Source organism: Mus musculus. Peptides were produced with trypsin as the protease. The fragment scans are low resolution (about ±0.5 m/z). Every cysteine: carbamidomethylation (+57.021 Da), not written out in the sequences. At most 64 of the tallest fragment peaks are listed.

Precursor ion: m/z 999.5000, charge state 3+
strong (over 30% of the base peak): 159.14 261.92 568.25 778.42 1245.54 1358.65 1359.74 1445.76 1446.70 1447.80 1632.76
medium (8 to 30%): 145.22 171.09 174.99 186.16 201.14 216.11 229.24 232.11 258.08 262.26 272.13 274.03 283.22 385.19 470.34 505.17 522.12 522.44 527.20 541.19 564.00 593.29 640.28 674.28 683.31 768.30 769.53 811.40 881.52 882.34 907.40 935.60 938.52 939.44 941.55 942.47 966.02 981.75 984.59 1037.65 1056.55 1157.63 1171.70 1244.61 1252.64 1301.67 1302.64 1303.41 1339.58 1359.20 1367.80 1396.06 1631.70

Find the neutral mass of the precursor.
Mass (neutral) 2995.478 Da, computed as (m/z − 1.00728) × 3.

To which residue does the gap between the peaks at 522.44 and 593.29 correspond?
Delta = 70.85; match: alanine (A) (residue mass 71.04).

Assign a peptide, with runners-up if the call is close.
1. QSPGKGLEWLGVIWSGGSTDYNAAFISR, probability 0.99

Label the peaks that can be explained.
imm(W) = 159.14 | b2 = 216.11 | y4^2 = 261.92 | y2 = 262.26 | a5 = 470.34 | y4 = 522.44 | y5 = 593.29 | y7 = 778.42 | y8 = 941.55 | y9 = 1056.55 | y10 = 1157.63 | y11 = 1244.61 | b12 = 1252.64 | y12 = 1301.67 | y12 13C = 1302.64 | y13 = 1358.65 | b26-18^2 = 1359.20 | y14 = 1445.76 | y14 13C = 1446.70 | y15 = 1631.70

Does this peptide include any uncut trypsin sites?
Yes, 1: after K5.

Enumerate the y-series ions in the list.
y2, y4, y5, y7, y8, y9, y10, y11, y12, y13, y14 and y15.